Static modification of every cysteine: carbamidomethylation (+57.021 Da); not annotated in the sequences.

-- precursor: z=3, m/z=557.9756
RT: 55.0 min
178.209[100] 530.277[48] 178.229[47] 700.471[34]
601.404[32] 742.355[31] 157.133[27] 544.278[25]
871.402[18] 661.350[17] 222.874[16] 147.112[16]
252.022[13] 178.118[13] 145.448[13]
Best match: IRMEPDETVK[GG]VLK
Chance of being right: 0.98
Competing matches: none
Theoretical neutral mass: 1670.9025 Da
Matched intensity: 40%
Source protein: UV excision repair protein RAD23 homolog A (RAD23A, P54725)
Taxon: Homo sapiens
Order not shown by the fragments: I1-E4, P5-D6, K10-L12
Peaks accounted for: b4 at 530.277; y5 at 700.471; y4 at 601.404; b6 at 742.355; b7 at 871.402; y1 at 147.112

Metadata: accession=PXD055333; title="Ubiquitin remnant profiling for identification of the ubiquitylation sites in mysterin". Derived from Homo sapiens. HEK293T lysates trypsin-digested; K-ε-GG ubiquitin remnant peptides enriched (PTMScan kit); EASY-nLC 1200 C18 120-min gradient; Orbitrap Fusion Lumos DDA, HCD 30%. Sample conditions: strain: HEK293T; material: cells; extract: K-ε-GG ubiquitin remnant peptide enrichment. Digestion of the proteins employed trypsin. MS2 spectra: HCD, acquired on Orbitrap Fusion Lumos.